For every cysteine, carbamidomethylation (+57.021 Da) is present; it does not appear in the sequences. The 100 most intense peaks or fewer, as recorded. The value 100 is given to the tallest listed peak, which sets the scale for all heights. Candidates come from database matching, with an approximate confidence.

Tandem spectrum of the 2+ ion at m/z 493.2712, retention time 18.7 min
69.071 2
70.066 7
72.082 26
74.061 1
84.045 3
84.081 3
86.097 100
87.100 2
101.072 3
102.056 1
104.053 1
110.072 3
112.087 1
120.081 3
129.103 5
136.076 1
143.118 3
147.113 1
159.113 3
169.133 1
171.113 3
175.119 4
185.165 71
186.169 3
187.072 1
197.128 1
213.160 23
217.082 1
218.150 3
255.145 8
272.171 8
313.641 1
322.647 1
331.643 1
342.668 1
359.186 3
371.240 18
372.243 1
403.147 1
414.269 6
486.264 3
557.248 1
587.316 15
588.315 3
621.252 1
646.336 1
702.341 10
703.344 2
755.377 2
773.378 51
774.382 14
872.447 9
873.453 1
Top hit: IVADTDVPR
Conf.: 99%
Mass error: +3.9 ppm | Explained intensity: 89% | Backbone bonds with an ion: 8 of 8 | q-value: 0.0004 | Residues whose order the peaks leave open: none
Ions assigned:
  175.119 y1
  272.171 y2
  371.240 y3
  486.264 y4
  587.316 y5
  702.341 y6
  773.378 y7
  872.447 y8
  213.160 b2
  255.145 y2-NH3
  342.668 y6-H2O 2+
  185.165 a2
  143.118 int. VA-CO
  169.133 int. VP-CO
  171.113 int. VA
  187.072 int. AD
  197.128 int. VP
  217.082 int. DT
  403.147 int. ADTD
  70.066 P immonium
  72.082 V immonium
  74.061 T immonium
  86.097 L/I immonium
  112.087 R-NH3 immonium
  87.100 L/I immonium 13C
  186.169 a2 13C
  372.243 y3 13C
  588.315 y5 13C
  703.344 y6 13C
  774.382 y7 13C
  873.453 y8 13C

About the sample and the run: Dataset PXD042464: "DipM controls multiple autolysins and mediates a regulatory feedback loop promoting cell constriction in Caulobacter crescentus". The sample is from Caulobacter vibrioides. Experimental condition: strain: NA1000 derivative; material: cells; extract: anti-FLAG co-immunoprecipitation after formaldehyde crosslinking. The digestion used trypsin. Fragmentation was carried out by HCD, with Q Exactive Plus as the instrument.